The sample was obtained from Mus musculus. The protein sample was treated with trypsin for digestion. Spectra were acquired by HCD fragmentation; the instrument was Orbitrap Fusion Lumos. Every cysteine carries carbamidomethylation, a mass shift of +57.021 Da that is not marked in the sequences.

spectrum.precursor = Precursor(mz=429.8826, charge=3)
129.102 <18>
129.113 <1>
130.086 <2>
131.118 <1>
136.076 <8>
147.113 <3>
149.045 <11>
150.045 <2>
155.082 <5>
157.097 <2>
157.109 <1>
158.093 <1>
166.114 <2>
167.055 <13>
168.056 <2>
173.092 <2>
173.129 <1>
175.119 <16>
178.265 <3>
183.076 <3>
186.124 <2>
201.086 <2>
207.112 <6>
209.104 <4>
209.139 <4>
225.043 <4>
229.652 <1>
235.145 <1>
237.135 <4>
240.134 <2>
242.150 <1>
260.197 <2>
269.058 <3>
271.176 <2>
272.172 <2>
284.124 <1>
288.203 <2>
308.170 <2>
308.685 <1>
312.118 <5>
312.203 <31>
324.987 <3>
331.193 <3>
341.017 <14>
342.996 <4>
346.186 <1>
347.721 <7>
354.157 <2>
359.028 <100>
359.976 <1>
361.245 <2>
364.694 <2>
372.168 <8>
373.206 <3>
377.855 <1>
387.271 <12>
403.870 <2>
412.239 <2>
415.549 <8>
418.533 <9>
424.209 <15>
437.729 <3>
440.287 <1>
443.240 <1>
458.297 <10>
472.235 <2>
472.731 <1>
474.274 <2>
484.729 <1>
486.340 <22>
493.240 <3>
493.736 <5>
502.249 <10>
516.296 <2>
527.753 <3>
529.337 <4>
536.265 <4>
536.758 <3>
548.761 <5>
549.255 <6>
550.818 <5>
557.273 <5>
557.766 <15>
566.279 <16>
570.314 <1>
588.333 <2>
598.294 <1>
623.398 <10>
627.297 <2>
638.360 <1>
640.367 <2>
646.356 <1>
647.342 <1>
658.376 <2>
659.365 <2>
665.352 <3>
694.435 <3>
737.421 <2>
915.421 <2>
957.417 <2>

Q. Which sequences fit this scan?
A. [+43.0058]-LQEEERERR
Assignment confidence: very likely
Lower-ranked matches: nothing close

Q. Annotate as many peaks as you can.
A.
129.102: a(1)
129.113: immonium R
157.097: b(1)
157.109: y(1)-H2O
158.093: y(1)-NH3
166.114: y(2)++
175.119: y(1)
308.685: y(4)++
364.694: y(5)-NH3++
373.206: y(5)++
377.855: y(8)+++
424.209: parent-NH3+++
437.729: y(6)++
443.240: y(3)-NH3
493.240: y(7)-H2O++
493.736: y(7)-NH3++
502.249: y(7)++
557.273: b(8)++
557.766: y(8)-NH3++
566.279: y(8)++